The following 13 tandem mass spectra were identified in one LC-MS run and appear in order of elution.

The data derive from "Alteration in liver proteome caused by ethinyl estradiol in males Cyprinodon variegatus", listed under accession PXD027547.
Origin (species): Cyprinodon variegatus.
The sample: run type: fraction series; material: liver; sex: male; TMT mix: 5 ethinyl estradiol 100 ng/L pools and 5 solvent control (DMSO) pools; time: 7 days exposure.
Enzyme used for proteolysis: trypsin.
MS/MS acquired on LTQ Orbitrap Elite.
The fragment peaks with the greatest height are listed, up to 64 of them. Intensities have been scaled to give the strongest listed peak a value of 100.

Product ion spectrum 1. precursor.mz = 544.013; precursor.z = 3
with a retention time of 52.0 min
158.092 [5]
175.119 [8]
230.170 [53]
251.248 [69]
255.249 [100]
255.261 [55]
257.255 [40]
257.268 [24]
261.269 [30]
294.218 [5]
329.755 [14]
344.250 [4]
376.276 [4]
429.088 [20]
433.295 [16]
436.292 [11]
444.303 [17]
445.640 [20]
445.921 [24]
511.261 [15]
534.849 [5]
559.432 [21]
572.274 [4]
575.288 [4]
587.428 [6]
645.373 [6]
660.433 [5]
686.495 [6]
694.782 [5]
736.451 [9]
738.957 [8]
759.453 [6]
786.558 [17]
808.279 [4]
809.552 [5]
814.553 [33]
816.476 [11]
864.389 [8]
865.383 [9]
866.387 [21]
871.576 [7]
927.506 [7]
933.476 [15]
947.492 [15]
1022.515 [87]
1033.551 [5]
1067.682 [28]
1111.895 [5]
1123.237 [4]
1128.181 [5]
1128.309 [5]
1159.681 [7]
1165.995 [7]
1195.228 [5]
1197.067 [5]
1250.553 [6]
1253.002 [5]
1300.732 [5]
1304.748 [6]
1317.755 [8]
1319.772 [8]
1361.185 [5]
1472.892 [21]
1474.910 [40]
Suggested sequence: [TMT6plex]-K[TMT6plex]VQGPQTGK[TMT6plex] - probable
Theoretical neutral mass: 1629.0182 Da | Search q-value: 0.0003 | Organism: Cyprinodon variegatus | Stretches of unproven order: P5-T7
Annotated peaks: y1 = 376.276; y2 = 433.295; y5 = 759.453; y6 = 816.476; b1 = 587.428; b1++ = 294.218; b2 = 686.495; b3 = 814.553; b4 = 871.576; b4++ = 436.292; y4-NH3 = 645.373; y7-NH3 = 927.506; a1 = 559.432; a3 = 786.558; whole tag = 230.170

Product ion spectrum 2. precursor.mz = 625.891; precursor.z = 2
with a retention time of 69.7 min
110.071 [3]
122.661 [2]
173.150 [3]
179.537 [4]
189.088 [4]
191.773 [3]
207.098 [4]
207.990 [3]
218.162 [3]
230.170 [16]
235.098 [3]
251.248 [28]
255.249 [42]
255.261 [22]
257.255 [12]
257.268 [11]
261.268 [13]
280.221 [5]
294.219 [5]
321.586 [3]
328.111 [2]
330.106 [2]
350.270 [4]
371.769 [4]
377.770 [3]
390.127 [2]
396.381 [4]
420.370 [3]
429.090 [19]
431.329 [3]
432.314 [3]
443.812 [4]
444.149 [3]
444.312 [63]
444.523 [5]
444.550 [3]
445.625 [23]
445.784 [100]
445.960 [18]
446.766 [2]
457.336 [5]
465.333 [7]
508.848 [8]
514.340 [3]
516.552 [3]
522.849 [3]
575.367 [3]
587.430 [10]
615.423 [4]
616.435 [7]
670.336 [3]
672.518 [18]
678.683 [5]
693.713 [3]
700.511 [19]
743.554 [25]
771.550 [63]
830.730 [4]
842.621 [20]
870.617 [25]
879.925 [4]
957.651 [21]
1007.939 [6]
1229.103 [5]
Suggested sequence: [TMT6plex]-K[TMT6plex]LAVSSST - confident
Theoretical neutral mass: 1249.7647 Da | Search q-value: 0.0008 | Organism: Cyprinodon variegatus | Stretches of unproven order: S7-T8
Annotated peaks: y2 = 207.098; b1 = 587.430; b2 = 700.511; b3 = 771.550; b4 = 870.617; b5 = 957.651; b6++ = 522.849; y2-H2O = 189.088; b6-NH3++ = 514.340; a2 = 672.518; a3 = 743.554; a4 = 842.621; whole tag = 230.170

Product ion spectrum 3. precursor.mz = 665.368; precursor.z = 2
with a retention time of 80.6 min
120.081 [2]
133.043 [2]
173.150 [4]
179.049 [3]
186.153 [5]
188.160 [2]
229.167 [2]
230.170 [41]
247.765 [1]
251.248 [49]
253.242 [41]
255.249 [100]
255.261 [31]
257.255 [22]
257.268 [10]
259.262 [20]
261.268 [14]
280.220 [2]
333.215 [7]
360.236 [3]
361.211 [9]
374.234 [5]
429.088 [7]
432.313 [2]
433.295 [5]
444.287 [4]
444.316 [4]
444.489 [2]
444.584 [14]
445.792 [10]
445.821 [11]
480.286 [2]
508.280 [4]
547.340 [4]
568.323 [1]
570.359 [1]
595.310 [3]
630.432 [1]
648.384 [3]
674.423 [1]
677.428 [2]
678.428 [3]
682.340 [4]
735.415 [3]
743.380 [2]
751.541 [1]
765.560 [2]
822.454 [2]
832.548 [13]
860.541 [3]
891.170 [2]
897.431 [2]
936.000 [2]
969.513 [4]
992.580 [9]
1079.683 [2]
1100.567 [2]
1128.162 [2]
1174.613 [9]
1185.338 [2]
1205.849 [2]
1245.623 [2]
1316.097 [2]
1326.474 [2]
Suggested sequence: [TMT6plex]-MFSSTNGK[TMT6plex] - probable
Theoretical neutral mass: 1328.7164 Da | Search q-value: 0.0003 | Organism: Cyprinodon variegatus | Stretches of unproven order: G7-K8
Annotated peaks: y2 = 433.295; y3 = 547.340; y4 = 648.384; y5 = 735.415; y6 = 822.454; y7 = 969.513; b1 = 361.211; b2 = 508.280; b3 = 595.310; b4 = 682.340; b6 = 897.431; a1 = 333.215; a2 = 480.286; imm. F = 120.081; whole tag = 230.170

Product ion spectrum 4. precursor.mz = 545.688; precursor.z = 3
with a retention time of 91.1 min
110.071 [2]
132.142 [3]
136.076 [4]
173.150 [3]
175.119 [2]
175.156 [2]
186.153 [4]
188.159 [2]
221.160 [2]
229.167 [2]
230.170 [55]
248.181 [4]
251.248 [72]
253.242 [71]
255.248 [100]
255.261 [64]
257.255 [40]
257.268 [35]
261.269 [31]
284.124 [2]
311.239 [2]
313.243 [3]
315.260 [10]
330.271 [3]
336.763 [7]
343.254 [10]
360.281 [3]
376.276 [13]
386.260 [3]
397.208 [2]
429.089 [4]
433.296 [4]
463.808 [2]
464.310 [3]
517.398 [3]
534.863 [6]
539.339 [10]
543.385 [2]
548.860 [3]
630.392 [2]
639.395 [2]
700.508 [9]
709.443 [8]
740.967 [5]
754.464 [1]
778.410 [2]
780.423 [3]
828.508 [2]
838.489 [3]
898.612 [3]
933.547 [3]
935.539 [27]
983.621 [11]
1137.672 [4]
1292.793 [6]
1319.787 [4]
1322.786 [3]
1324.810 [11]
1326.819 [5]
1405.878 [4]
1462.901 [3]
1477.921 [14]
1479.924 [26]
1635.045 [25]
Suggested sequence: [TMT6plex]-LK[TMT6plex]PEGLYK[TMT6plex] - confident
Theoretical neutral mass: 1634.0376 Da | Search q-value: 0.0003 | Organism: Cyprinodon variegatus | Stretches of unproven order: none
Annotated peaks: y1 = 376.276; y2 = 539.339; y4 = 709.443; y5 = 838.489; y6 = 935.539; y7 = 1292.793; b1 = 343.254; b2 = 700.508; b4++ = 463.808; b5 = 983.621; b6++ = 548.860; b7++ = 630.392; a1 = 315.260; parent = 1635.045; imm. Y = 136.076; whole tag = 230.170

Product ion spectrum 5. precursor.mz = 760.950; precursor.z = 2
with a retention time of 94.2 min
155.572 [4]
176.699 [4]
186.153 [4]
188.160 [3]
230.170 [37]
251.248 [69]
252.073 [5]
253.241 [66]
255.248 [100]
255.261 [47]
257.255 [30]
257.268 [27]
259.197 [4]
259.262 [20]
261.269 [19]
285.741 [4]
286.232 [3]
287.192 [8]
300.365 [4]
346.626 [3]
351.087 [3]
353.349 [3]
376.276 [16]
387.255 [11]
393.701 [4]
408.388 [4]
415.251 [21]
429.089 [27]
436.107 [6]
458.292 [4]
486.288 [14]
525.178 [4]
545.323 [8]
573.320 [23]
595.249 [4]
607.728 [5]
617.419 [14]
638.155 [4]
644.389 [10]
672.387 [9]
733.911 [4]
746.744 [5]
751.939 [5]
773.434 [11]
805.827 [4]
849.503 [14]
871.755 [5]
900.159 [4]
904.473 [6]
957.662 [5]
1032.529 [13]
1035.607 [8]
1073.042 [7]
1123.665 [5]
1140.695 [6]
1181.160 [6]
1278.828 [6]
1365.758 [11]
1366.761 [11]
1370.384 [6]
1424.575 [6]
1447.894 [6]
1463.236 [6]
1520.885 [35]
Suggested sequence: [TMT6plex]-GQASVTMGALK[TMT6plex] - confident
Theoretical neutral mass: 1519.8798 Da | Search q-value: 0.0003 | Organism: Cyprinodon variegatus | Stretches of unproven order: G8-A9
Annotated peaks: y1 = 376.276; y4 = 617.419; y6 = 849.503; y8 = 1035.607; b1 = 287.192; b2 = 415.251; b3 = 486.288; b4 = 573.320; b5 = 672.387; b6 = 773.434; b7 = 904.473; b9 = 1032.529; a1 = 259.197; a2 = 387.255; a3 = 458.292; a4 = 545.323; a5 = 644.389; parent-H2O++ = 751.939; parent = 1520.885; whole tag = 230.170

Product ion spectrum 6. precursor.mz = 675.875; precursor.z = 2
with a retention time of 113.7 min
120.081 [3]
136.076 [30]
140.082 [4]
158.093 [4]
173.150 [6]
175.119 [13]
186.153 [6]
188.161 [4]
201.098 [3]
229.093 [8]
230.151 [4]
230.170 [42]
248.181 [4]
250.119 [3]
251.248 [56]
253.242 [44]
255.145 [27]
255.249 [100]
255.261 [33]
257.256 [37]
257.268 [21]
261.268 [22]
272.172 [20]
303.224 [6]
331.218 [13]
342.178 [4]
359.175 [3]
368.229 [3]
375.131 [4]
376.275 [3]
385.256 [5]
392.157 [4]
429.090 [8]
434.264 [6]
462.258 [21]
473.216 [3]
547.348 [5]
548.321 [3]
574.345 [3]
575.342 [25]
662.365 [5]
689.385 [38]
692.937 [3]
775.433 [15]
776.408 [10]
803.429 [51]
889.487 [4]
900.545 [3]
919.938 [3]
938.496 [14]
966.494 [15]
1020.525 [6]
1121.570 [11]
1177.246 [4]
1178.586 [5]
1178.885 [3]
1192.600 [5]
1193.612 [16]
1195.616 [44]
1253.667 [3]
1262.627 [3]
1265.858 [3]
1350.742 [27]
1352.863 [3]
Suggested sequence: [TMT6plex]-TMLNNYLPR - confident
Theoretical neutral mass: 1349.7328 Da | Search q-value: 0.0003 | Organism: Cyprinodon variegatus | Stretches of unproven order: none
Annotated peaks: y1 = 175.119; y2 = 272.172; y3 = 385.256; y4 = 548.321; y5 = 662.365; y6 = 776.408; y7 = 889.487; y8 = 1020.525; b1 = 331.218; b2 = 462.258; b3 = 575.342; b4 = 689.385; b5 = 803.429; b6 = 966.494; y1-NH3 = 158.093; y2-NH3 = 255.145; y3-NH3 = 368.229; a1 = 303.224; a2 = 434.264; a3 = 547.348; a5 = 775.433; a6 = 938.496; parent = 1350.742; internal-LNN = 342.178; internal-MLN = 359.175; internal-NNY = 392.157; internal-MLNN = 473.216; imm. Y = 136.076; whole tag = 230.170

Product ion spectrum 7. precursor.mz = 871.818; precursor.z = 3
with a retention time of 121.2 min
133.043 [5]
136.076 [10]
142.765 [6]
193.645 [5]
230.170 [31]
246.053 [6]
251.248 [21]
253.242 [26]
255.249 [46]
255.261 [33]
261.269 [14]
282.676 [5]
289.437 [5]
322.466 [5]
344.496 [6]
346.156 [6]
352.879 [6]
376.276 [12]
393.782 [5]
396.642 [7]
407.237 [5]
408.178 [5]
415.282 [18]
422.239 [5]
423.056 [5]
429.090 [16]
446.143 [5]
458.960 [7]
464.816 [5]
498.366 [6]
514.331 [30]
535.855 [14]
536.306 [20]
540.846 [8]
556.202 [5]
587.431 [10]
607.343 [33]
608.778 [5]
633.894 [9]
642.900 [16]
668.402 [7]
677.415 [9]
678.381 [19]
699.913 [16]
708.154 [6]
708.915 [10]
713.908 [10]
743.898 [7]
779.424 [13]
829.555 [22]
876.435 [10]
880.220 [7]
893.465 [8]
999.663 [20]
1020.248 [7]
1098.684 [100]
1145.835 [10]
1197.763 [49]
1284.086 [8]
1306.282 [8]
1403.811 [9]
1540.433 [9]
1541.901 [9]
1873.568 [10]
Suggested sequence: [TMT6plex]-K[TMT6plex]LEPTAVSC[Carbamidomethyl]YLNTAAC[Carbamidomethyl]K[TMT6plex] - confident
Theoretical neutral mass: 2612.4275 Da | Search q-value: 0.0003 | Stretches of unproven order: L2-E3, P4-T5, C9-L11
Annotated peaks: y1 = 376.276; y2 = 536.306; y3 = 607.343; y4 = 678.381; y5 = 779.424; y6 = 893.465; b1 = 587.431; b3 = 829.555; b3++ = 415.282; b5++ = 514.331; b6 = 1098.684; b7 = 1197.763; b8++ = 642.900; b6-H2O++ = 540.846; b8-H2O++ = 633.894; b9-H2O++ = 713.908; imm. C(cam) = 133.043; imm. Y = 136.076; whole tag = 230.170

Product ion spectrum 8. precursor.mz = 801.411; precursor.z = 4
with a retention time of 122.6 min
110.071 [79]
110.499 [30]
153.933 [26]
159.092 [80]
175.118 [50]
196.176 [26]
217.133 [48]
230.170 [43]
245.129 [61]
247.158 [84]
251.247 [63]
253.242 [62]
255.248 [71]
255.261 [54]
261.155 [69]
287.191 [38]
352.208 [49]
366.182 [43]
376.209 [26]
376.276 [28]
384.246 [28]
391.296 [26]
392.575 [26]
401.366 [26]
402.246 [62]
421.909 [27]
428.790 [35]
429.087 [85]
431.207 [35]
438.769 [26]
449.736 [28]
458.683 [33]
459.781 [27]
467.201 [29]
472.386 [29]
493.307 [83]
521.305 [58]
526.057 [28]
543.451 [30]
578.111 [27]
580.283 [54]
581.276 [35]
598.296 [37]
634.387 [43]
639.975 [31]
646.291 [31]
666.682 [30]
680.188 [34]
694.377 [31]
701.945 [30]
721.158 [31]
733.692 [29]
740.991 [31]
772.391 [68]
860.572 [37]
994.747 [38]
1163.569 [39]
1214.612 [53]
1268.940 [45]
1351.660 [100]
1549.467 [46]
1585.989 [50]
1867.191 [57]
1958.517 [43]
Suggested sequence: [TMT6plex]-GPHLSQSDGSIPFWIHSGNAIPSADQVR - probable
Theoretical neutral mass: 3201.6158 Da | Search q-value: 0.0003 | Organism: Cyprinodon variegatus | Stretches of unproven order: S5-S10, I11-I15, S17-I21, P22-D25, Q26-V27
Annotated peaks: y1 = 175.118; y3 = 402.246; y7 = 772.391; y12 = 1214.612; y13 = 1351.660; b1 = 287.191; b2 = 384.246; b3 = 521.305; b3++ = 261.155; b4 = 634.387; b10++ = 598.296; b5-H2O++ = 352.208; a3 = 493.307; internal-PFW = 431.207; imm. H = 110.071; imm. W = 159.092; whole tag = 230.170

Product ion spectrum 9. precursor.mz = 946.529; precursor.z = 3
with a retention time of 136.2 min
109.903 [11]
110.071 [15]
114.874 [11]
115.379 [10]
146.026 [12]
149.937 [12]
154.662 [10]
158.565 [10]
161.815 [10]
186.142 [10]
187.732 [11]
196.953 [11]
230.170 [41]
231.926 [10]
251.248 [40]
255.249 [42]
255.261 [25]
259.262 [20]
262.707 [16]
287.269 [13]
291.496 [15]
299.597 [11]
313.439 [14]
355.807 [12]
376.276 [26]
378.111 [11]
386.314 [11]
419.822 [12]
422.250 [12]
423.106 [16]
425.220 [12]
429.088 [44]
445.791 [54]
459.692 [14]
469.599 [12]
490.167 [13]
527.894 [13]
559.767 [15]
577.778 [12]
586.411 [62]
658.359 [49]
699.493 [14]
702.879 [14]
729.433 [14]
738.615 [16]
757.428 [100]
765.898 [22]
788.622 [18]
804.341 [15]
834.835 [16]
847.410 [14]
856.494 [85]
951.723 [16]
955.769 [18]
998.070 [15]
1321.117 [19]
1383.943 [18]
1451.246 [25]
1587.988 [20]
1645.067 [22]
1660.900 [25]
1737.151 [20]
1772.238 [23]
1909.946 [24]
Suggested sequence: [TMT6plex]-EVEAVVPPHC[Carbamidomethyl]IFASNTSALPIK[TMT6plex] - probable
Theoretical neutral mass: 2836.5563 Da | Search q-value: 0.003 | Organism: Cyprinodon variegatus | Stretches of unproven order: E1-A4, P7-A18, P20-I21
Annotated peaks: y1 = 376.276; y3 = 586.411; y4 = 699.493; b4 = 658.359; b5 = 757.428; b6 = 856.494; a5 = 729.433; imm. H = 110.071; whole tag = 230.170

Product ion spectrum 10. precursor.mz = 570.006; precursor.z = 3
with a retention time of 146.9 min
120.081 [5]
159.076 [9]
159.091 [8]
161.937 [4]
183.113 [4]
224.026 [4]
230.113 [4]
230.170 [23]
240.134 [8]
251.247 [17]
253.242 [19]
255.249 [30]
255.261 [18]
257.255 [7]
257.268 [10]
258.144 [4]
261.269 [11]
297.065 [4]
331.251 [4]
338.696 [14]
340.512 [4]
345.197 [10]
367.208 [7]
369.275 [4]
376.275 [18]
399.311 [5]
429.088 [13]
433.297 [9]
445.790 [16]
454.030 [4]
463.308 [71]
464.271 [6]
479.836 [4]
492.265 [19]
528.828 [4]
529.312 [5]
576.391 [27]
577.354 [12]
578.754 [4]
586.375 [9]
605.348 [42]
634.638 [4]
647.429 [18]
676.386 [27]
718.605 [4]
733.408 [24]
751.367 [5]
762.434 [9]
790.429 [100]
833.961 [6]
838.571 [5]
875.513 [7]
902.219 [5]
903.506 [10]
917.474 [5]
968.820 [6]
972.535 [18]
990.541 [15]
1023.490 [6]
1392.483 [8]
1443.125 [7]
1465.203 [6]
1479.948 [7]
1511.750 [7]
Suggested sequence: [TMT6plex]-DFLAGGISAAISK[TMT6plex] - confident
Theoretical neutral mass: 1706.9973 Da | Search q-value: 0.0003 | Stretches of unproven order: none
Annotated peaks: y1 = 376.275; y2 = 463.308; y3 = 576.391; y4 = 647.429; b1 = 345.197; b2 = 492.265; b3 = 605.348; b4 = 676.386; b5 = 733.408; b6 = 790.429; b7 = 903.506; b8 = 990.541; b8-H2O = 972.535; a2 = 464.271; a3 = 577.354; a6 = 762.434; a7 = 875.513; internal-SA = 159.076; internal-SAA = 230.113; internal-GIS-H2O = 240.134; internal-GIS = 258.144; imm. F = 120.081; whole tag = 230.170

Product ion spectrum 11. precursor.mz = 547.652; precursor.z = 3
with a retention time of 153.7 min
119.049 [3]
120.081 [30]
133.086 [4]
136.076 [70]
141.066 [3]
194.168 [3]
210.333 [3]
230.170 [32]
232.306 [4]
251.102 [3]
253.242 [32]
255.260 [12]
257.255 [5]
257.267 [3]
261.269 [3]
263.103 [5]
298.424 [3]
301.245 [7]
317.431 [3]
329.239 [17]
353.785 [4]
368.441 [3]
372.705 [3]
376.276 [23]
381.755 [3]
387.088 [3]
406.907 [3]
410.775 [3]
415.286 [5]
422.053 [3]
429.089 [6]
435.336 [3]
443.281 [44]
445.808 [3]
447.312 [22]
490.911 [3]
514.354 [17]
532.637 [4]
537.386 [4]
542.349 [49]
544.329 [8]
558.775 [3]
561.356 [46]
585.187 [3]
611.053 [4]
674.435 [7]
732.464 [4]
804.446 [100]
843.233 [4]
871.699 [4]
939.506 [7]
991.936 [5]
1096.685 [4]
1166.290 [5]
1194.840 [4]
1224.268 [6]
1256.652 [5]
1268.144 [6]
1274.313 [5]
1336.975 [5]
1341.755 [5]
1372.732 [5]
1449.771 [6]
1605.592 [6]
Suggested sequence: [TMT6plex]-VNVFDYLNAK[TMT6plex] - confident
Theoretical neutral mass: 1639.9339 Da | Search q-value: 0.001 | Organism: Cyprinodon variegatus | Stretches of unproven order: F4-D5
Annotated peaks: y1 = 376.276; y2 = 447.312; y3 = 561.356; y4 = 674.435; b1 = 329.239; b2 = 443.281; b3 = 542.349; b5 = 804.446; y3-NH3 = 544.329; a1 = 301.245; a2 = 415.286; a3 = 514.354; internal-FD = 263.103; imm. F = 120.081; imm. Y = 136.076; whole tag = 230.170

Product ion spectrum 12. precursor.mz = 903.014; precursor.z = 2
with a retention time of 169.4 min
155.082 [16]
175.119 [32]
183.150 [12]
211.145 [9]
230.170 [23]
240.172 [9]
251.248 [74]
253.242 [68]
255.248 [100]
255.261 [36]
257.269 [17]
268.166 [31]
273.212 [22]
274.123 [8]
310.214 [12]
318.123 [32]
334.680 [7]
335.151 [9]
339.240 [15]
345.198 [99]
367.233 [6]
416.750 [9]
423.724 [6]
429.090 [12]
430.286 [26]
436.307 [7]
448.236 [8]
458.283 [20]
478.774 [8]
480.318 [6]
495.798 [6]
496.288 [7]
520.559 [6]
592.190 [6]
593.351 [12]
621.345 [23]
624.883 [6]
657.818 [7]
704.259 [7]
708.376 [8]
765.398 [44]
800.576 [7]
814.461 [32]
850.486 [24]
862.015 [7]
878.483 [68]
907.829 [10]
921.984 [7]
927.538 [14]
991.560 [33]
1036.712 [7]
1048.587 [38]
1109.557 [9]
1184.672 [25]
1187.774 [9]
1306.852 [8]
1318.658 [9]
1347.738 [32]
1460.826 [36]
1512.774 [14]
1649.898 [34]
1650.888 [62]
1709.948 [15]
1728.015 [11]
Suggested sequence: [TMT6plex]-DLYSGLIGPLVIC[Carbamidomethyl]R - confident
Theoretical neutral mass: 1804.0120 Da | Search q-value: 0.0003 | Stretches of unproven order: P9-V11
Annotated peaks: y1 = 175.119; y2 = 335.151; y3 = 448.236; y7 = 814.461; y8 = 927.538; y11 = 1184.672; y12 = 1347.738; y13 = 1460.826; b1 = 345.198; b2 = 458.283; b3 = 621.345; b4 = 708.376; b5 = 765.398; b6 = 878.483; b7 = 991.560; b8 = 1048.587; y2-NH3 = 318.123; a2 = 430.286; a3 = 593.351; a6 = 850.486; internal-GP = 155.082; internal-PL-CO = 183.150; internal-PL = 211.145; internal-IGP = 268.166; internal-IC[Carbamidomethyl] = 274.123; internal-PLV = 310.214; internal-GPLV = 367.233; whole tag = 230.170

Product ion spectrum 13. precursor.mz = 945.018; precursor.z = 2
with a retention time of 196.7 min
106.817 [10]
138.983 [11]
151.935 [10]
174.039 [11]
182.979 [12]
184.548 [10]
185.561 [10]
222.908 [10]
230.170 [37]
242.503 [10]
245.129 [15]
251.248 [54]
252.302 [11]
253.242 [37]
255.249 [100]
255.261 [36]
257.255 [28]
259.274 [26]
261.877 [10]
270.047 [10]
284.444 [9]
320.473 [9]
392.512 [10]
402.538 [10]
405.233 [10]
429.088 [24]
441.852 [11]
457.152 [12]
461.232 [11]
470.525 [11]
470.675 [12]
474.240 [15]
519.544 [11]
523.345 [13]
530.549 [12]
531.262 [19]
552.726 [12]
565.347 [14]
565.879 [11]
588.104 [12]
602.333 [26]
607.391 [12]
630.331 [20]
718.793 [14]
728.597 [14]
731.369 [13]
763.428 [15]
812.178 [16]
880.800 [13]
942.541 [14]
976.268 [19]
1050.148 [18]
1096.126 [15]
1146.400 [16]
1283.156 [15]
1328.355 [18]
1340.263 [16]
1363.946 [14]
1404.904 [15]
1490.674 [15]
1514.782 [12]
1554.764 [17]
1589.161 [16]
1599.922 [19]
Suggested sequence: [TMT6plex]-EDGVTPFMLFFK[TMT6plex] - probable
Theoretical neutral mass: 1888.0210 Da | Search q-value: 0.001 | Organism: Cyprinodon variegatus | Stretches of unproven order: E1-D2, T5-F10, F11-K12
Annotated peaks: y2 = 523.345; b2 = 474.240; b3 = 531.262; b4 = 630.331; a4 = 602.333; whole tag = 230.170